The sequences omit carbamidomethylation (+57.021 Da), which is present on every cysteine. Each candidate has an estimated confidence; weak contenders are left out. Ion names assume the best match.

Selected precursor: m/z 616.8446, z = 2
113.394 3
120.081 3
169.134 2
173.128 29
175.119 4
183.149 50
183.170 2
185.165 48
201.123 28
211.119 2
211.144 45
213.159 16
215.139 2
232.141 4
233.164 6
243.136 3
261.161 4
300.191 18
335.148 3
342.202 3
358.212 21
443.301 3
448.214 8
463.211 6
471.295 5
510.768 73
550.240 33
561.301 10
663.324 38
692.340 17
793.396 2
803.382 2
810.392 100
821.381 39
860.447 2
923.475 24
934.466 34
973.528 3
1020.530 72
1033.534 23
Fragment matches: 175.119 is y1 +R, 335.148 is y2 +C, 463.211 is y3 +Q, 550.240 is y4 +S, 663.324 is y5 +I, 810.392 is y6 +F, 923.475 is y7 +L, 1020.530 is y8 +P, 510.768 is y8++, 213.159 is b2 +VI, 185.165 is a2, 173.128 is int IS-CO, 183.149 is int IP-CO, 201.123 is int IS, 211.144 is int IP, 233.164 is int LF-CO, 261.161 is int LF, 358.212 is int PLF, 471.295 is int IPLF, 120.081 is Imm-F
Best hit: VIPLFISQCR, 99%
Modifications: only the fixed ones
Molecular formula: C56H93N15O14S
Monoisotopic mass: 1231.6747 Da
Mass error: -0.1 ppm
Matched intensity: 77%
Backbone bonds with an ion: 8 of 9

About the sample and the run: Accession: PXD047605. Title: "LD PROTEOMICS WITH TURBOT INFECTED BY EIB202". Biological source: Scophthalmus maximus. The sample: material: liver lipid droplets; time: 48 hours post-injection; treatment: PBS injection (control). The proteins had been digested by trypsin. Data were collected with HCD fragmentation on Q Exactive HF.